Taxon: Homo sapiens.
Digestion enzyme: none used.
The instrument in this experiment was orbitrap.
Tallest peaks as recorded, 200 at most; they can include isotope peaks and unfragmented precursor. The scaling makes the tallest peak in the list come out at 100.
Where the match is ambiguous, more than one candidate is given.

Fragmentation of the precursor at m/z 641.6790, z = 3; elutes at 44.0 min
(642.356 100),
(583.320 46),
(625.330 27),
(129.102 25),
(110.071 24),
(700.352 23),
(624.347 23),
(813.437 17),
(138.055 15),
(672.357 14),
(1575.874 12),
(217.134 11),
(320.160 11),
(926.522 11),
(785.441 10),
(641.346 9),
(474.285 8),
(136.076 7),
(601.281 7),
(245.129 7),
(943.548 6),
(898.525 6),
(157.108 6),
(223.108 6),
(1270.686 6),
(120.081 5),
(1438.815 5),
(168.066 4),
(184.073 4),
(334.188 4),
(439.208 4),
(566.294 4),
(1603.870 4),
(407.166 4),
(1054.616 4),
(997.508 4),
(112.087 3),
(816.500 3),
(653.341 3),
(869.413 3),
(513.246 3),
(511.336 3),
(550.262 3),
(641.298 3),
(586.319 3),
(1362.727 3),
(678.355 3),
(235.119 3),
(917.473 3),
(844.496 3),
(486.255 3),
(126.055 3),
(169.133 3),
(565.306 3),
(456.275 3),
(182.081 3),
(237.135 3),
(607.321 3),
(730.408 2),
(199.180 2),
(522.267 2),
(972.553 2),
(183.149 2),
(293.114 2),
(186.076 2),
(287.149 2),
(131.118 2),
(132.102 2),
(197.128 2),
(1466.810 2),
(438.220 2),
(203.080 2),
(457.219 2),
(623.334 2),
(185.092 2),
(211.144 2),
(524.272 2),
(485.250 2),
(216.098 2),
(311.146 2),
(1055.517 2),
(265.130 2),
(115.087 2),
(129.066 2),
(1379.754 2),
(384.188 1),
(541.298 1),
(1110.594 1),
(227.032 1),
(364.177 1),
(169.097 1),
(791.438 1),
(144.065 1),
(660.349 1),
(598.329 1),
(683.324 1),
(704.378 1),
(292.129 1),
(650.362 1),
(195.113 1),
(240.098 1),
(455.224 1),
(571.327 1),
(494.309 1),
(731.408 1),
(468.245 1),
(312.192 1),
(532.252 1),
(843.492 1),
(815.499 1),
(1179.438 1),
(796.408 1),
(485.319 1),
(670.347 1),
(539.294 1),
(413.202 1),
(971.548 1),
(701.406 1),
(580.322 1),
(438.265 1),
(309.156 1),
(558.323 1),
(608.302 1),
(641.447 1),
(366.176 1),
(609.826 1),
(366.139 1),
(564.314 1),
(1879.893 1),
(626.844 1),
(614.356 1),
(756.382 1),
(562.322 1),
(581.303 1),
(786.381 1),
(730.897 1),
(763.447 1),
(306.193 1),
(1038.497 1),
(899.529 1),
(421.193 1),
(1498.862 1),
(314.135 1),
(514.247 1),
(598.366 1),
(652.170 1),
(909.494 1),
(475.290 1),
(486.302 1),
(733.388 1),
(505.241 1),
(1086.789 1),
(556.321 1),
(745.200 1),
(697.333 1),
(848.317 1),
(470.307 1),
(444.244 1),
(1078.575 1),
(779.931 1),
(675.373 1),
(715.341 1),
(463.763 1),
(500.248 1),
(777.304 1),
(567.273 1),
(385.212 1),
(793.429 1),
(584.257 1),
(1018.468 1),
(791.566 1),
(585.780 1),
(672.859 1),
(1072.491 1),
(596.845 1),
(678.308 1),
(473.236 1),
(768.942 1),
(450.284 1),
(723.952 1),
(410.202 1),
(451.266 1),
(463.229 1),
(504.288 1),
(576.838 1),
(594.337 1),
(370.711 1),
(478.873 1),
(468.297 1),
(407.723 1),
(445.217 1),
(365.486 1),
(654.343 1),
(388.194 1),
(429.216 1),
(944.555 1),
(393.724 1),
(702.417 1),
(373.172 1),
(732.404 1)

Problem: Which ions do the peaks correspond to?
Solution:
110.071 → Imm-H
700.352 → b6
813.437 → b7
672.357 → a6
1575.874 → a14
320.160 → y3
926.522 → b8
785.441 → a7
136.076 → Imm-Y
601.281 → b5
898.525 → a8
223.108 → y2
1270.686 → b11
120.081 → Imm-F
1438.815 → a13
334.188 → PVH internal
439.208 → y4-H2O
1603.870 → b14
1054.616 → b9
997.508 → y9
112.087 → Imm-R-NH3
653.341 → y6
869.413 → y8
1466.810 → b13
438.220 → b4
457.219 → y4
1110.594 → y10
683.324 → b6-NH3
571.327 → b10++
796.408 → b7-NH3
413.202 → SEPV internal
626.844 → b11-H2O++
562.322 → b10-H2O++
899.529 → a8 M+1
421.193 → b4-NH3
314.135 → SEP internal
909.494 → b8-NH3
675.373 → b12-H2O++
463.763 → b8++
793.429 → b14-H2O++
584.257 → b5-NH3
463.229 → EPVH internal
654.343 → y6 M+1

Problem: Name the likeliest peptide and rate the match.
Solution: GSHRYVILKSEPVHPFG - firm, 99%

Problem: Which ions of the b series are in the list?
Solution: b4, b5, b6, b7, b8, b9, b10, b11, b13 and b14.

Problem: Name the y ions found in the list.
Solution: y2, y3, y4, y6, y8, y9 and y10.

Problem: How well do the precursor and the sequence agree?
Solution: -0.6 ppm, based on a calculated m/z of 641.6794.

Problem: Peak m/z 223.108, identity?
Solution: m/z 223.108 is assigned as y2, that is, the last 2 residues (FG), charge 1+.